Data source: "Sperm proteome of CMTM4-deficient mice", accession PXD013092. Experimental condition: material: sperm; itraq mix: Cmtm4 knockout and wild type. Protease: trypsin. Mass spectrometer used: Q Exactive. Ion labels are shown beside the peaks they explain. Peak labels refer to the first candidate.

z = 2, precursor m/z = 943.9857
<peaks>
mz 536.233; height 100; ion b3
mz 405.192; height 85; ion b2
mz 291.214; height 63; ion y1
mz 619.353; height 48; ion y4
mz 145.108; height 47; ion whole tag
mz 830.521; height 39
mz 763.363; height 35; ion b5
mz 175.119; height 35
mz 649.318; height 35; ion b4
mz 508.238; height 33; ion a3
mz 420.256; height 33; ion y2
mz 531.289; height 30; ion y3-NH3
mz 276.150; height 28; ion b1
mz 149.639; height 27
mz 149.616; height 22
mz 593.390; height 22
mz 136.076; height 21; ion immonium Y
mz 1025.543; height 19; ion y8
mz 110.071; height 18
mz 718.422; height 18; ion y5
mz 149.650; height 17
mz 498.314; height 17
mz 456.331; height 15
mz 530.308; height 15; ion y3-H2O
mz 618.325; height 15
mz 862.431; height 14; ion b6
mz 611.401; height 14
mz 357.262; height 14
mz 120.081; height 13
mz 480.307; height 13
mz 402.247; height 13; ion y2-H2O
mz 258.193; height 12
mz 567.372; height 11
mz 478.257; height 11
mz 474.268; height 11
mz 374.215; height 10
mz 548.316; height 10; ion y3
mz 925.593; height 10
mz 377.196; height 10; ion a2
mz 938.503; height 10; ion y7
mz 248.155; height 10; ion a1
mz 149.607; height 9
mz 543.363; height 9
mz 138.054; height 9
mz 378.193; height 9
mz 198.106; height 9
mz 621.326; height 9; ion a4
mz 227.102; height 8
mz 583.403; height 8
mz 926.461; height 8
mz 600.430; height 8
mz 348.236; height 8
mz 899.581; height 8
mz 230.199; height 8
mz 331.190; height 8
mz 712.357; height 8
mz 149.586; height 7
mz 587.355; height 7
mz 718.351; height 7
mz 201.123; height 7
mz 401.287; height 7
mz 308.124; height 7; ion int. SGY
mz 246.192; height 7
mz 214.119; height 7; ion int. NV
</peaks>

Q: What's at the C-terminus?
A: K = lysine.

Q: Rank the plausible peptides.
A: (itraq4)-MEMINVSGYVAQEK(itraq4)
Assignment confidence: 0.99
Runners-up: none found